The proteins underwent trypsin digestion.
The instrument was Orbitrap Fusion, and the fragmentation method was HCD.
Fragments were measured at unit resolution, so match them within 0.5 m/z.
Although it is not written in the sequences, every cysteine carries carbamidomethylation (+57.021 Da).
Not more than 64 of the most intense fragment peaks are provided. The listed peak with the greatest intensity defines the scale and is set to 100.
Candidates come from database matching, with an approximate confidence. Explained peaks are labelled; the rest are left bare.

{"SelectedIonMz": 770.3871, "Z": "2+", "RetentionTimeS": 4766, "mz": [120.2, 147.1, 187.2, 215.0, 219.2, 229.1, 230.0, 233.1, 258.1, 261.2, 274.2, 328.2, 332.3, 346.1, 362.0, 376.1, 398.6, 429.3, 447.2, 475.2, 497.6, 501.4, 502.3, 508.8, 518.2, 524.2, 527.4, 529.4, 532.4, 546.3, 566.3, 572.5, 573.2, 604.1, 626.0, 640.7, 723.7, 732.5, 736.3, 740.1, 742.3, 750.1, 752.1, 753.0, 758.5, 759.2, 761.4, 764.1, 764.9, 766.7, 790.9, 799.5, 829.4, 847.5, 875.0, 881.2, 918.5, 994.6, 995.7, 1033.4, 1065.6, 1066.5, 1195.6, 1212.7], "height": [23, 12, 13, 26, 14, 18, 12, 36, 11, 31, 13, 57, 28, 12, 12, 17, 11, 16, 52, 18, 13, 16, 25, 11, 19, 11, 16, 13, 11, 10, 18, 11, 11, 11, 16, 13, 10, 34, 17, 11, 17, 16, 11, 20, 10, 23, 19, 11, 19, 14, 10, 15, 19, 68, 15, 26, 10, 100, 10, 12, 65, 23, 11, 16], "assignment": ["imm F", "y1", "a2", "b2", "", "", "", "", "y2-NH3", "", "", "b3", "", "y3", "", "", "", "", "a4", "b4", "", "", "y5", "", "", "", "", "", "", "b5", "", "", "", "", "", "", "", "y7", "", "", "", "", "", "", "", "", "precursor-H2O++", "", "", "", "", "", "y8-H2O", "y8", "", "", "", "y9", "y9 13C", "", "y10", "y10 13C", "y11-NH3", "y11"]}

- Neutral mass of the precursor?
  1538.760 Da, the result of (m/z minus 1.00728) times 2.

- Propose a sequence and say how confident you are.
  * VDLFAFDTEGVAQK | 0.99

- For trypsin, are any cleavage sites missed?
  The peptide contains none.

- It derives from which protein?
  Tat pathway signal protein (KEC54_09290, A0AAX3WJJ4), residues 81 to 94 (shared; other genes: 2).

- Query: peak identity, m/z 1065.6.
  mz=1065.6; ion=y10; description=the last 10 residues (AFDTEGVAQK), charge 1+